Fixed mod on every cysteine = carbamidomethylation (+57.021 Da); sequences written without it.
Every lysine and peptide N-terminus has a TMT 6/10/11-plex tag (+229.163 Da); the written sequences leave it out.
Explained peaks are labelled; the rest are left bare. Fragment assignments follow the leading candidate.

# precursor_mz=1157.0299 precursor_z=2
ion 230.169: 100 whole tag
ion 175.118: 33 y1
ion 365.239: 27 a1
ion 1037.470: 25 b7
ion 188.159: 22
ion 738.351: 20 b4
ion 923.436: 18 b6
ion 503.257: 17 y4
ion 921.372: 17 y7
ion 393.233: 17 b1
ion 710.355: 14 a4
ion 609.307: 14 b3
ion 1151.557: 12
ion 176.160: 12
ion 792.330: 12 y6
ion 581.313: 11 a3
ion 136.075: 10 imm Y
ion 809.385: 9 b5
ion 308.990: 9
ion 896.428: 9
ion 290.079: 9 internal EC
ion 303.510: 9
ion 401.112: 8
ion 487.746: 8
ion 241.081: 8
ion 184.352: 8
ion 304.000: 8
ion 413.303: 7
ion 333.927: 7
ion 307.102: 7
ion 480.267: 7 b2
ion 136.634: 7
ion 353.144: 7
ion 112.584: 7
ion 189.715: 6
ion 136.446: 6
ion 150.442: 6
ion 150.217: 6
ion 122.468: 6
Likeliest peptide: YSEEANNLIEECEQAER 99%
Molecular formula: C92[13C]4H150N25[15N]O38S | Calculated mass: 2312.0430 Da | Matched intensity: 66% | Bonds covered: 11 of 16 | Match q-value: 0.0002 | Protein match: ERO1-like protein alpha (ERO1A, Q96HE7) | Location: 120-136 | Protein's organism: Homo sapiens | Observed mass: 2312.045 Da

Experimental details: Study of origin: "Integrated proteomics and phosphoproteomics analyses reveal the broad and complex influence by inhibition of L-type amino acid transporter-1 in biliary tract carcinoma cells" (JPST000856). The sample derives from Homo sapiens. Sample details: strain: KKU-100; material: biliary tract cancer cells; extract: whole proteome. The digestion used trypsin. Acquisition was done on Q Exactive.